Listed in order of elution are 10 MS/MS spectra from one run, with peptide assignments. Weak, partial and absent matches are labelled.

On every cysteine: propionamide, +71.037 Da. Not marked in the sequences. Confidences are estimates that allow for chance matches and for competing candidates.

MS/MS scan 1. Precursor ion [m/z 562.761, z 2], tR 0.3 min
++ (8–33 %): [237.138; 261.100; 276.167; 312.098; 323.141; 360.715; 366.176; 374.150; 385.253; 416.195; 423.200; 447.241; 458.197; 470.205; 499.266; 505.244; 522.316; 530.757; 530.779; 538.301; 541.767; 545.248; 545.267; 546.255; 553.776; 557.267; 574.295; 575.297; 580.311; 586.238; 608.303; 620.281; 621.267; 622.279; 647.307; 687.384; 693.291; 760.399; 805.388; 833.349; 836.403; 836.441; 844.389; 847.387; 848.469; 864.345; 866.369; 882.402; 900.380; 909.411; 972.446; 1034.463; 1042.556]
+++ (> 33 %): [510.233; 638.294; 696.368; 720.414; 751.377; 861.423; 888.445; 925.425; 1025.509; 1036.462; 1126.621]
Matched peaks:
y2 276.17
y3 423.20
y4 510.23
y5 638.29
y6 751.38
y7 925.43
b3 374.15
y5-CH4SO 574.30
y5-H2O 620.28
y5-NH3 621.27
y7-CH4SO 861.42
y8-NH3 1036.46
b4-NH3 470.21
QCI internal 416.20
Hits:
* AQCIQSM[+15.9949]TR (prob. 99%)
Protein match: Septin-4 (SEPTIN4, O43236)
Protein's organism: Homo sapiens

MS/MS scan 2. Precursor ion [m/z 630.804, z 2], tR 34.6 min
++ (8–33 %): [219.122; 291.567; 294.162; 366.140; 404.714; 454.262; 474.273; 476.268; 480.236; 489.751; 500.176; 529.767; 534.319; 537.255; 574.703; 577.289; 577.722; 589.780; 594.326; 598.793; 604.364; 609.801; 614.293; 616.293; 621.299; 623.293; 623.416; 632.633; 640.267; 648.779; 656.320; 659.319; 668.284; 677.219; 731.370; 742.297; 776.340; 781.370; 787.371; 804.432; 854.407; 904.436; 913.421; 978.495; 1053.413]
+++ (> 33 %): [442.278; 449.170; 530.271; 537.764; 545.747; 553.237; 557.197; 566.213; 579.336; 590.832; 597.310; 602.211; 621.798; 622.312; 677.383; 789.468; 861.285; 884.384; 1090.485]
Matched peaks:
y4 480.24
y7 904.44
y9 1090.49
y9²⁺ 545.75
b6 668.28
b7 781.37
prec-H2O²⁺ 621.80
Hits:
* GLGECHLMMAK (prob. 90%)
Protein match: Superkiller complex protein 3 (SKIC3, Q6PGP7)
Protein's organism: Homo sapiens

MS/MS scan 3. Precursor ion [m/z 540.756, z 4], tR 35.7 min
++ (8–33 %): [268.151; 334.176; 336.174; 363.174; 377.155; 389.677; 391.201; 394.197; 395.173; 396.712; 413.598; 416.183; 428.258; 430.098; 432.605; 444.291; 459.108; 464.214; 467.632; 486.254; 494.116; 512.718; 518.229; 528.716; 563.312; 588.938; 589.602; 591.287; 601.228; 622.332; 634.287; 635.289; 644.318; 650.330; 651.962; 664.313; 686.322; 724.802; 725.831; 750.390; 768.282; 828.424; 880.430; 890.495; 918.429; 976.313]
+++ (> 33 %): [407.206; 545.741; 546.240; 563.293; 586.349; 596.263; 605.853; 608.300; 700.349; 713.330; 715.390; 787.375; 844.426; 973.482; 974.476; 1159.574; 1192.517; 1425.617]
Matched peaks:
y5 563.29
y6 700.35
y7 787.38
y7²⁺ 394.20
y9²⁺ 545.74
y10²⁺ 596.26
y12 1425.62
b5-NH3 518.23
VSF internal 334.18
PQH internal 363.17
Hits:
* ATPQHTVSFTCESHGFSPR (prob. 90%)

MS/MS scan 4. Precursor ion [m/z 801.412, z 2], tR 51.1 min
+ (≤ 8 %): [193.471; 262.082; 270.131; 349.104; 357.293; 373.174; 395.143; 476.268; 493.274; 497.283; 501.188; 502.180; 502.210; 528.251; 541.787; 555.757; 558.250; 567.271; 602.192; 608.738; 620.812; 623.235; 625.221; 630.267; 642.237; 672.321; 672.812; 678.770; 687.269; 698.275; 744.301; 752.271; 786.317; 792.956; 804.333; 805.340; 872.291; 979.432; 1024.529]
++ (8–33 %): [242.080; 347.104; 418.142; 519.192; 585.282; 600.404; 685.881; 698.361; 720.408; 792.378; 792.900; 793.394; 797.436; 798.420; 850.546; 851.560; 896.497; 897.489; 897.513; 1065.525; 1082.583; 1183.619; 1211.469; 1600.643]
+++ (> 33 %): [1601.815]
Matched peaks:
y5 600.40
y7 850.55
y11²⁺ 685.88
b3 395.14
b5 623.24
b6 752.27
b9²⁺ 558.25
b7-NH3 872.29
prec-NH3²⁺ 792.90
prec 1601.82
Hits:
* CGYNNEHLLLNLK (prob. 90%)
Protein match: E3 ubiquitin-protein ligase TRIM36 (TRIM36, Q9NQ86)
Protein's organism: Homo sapiens
Likely also present: DCGATWVVLGHSER (2+, m/z 800.89): b3 347.10, b4 418.14, b5 519.19, y4 528.25, y5 585.28, y6 698.36, y7 797.44, b7 804.33, y8 896.50, y9 1082.58

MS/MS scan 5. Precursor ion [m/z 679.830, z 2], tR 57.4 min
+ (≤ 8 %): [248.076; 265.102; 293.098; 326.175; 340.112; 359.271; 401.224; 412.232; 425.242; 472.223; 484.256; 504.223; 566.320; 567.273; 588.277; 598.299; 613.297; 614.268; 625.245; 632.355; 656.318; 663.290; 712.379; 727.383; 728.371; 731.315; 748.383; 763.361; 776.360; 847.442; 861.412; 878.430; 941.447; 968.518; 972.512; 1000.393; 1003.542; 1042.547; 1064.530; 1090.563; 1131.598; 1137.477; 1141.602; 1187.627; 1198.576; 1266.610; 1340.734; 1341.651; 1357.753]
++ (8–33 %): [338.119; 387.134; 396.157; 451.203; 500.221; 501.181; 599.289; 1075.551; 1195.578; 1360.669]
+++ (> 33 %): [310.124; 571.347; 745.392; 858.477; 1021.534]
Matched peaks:
y3 359.27
y5 571.35
y6 745.39
y7 858.48
y8 1021.53
y9 1195.58
y9²⁺ 598.30
b2 338.12
b3 501.18
b4 614.27
b7 1000.39
y6-H2O 727.38
y6-NH3 728.37
y8-H2O 1003.54
a2 310.12
PDI internal 326.18
CPD internal 387.13
PDIV internal 425.24
CYI internal 451.20
ICPD internal 500.22
CYIC internal 625.25
Hits:
* YCYICPDIVK (prob. 99%)

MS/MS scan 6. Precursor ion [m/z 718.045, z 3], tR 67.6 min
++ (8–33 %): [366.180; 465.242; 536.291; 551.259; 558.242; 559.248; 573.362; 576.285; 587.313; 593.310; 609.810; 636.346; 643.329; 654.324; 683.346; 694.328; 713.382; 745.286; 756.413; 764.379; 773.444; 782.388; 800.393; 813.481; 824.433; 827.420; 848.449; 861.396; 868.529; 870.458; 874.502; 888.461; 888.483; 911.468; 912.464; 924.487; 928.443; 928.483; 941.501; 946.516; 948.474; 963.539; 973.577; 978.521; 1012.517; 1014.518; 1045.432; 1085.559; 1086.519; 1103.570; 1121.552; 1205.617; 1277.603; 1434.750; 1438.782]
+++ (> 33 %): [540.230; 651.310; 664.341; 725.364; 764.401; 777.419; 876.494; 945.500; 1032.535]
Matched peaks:
y5 654.32
y6 725.36
y7 824.43
y8 911.47
b6 643.33
b7 756.41
b8 870.46
b9 941.50
b10 1012.52
Hits:
* VLTAEELNAAQTSVAYGCIK (prob. 90%)
Protein match: Arginine--tRNA ligase, cytoplasmic (RARS1, P54136)
Protein's organism: Homo sapiens

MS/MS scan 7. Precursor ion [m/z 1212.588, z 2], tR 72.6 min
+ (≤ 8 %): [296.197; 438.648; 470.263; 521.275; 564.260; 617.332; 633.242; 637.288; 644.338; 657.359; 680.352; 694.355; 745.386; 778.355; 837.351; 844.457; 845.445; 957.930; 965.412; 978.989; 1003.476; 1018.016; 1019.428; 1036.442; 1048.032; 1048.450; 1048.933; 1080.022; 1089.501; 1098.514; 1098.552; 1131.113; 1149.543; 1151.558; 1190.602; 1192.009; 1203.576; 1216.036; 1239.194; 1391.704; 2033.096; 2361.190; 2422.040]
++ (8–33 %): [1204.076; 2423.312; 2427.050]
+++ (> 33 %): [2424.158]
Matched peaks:
y4 564.26
y7 837.35
y8 965.41
y9 1036.44
y10 1149.54
y19²⁺ 1098.51
b4 470.26
b5 617.33
b6 745.39
b7 844.46
y9-NH3 1019.43
b10-CH4SO 1098.55
prec-H2O²⁺ 1203.58
prec-NH3²⁺ 1204.08
prec 2424.16
Hits:
* VEQLFQVM[+15.9949]NGILAQDSACSQR (prob. 99%)
Protein match: DNA-dependent protein kinase catalytic subunit (PRKDC, P78527)
Protein's organism: Homo sapiens

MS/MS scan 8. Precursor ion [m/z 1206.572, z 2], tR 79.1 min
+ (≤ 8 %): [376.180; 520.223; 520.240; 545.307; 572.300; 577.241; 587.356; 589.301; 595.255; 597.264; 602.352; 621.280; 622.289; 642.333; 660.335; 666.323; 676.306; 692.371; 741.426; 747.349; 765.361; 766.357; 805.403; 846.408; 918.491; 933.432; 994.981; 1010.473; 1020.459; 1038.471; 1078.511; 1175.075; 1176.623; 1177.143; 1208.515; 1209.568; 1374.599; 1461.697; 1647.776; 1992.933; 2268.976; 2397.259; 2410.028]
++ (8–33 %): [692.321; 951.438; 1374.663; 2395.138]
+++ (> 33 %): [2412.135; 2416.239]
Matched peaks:
y3 376.18
y5 520.24
y6 621.28
y7 692.32
y8 805.40
y9 918.49
y13 1374.66
y14 1461.70
y15 1647.78
b5 595.26
b7 765.36
b8 951.44
b9 1038.47
b5-H2O 577.24
b6-H2O 676.31
b7-H2O 747.35
b8-H2O 933.43
b9-H2O 1020.46
a9 1010.47
prec 2412.14
Hits:
* GSIYCVAWSPCGQLLATGSNDK (prob. 90%)
Protein match: WD repeat-containing protein 47 (WDR47, O94967)
Protein's organism: Homo sapiens

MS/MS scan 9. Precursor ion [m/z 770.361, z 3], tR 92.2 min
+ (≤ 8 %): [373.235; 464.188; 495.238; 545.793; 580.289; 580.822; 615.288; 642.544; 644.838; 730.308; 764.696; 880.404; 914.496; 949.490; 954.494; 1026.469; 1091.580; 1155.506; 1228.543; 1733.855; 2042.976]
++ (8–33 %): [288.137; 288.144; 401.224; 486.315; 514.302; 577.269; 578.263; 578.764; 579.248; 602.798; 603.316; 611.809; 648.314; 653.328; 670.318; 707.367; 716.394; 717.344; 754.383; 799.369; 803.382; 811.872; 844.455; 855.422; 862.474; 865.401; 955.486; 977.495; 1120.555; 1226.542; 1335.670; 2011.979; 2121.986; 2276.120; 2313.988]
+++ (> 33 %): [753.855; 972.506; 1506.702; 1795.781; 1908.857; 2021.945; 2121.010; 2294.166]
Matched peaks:
y5 653.33
y7 865.40
y12 1506.70
y12²⁺ 753.86
y14 1795.78
y15 1908.86
y16 2021.95
y17 2121.01
b3 288.14
b4 401.22
b5 514.30
b7 803.38
a5 486.32
prec-NH3³⁺ 764.70
PPYH internal 495.24
Hits:
* GMVLLCDPPYHFPDDLSYR (prob. 90%)
Protein match: Contactin-1 (CNTN1, Q12860)
Protein's organism: Homo sapiens

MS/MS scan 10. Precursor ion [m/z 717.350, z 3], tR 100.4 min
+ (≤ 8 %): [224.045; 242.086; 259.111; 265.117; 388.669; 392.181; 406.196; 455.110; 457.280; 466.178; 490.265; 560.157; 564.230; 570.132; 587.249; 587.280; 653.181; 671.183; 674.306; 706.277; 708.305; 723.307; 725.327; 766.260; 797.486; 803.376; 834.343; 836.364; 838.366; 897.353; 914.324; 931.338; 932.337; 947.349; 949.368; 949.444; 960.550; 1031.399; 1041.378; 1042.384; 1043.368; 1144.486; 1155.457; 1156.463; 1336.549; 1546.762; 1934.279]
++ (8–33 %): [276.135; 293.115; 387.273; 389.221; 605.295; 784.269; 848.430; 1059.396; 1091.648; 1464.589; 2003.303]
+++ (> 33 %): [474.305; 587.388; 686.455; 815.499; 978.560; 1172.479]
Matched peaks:
y7 815.50
y8 978.56
b2 293.12
b10 1172.48
y7-H2O 797.49
y8-H2O 960.55
b10-NH3 1155.46
a2 265.12
Hits:
* EYPM[+15.9949]YSGEKAYIQGLKEK (prob. 60%)

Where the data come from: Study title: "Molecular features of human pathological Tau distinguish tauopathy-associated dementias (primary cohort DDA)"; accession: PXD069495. Sample organism: Homo sapiens. Protease: trypsin. Instrument used: timsTOF Pro.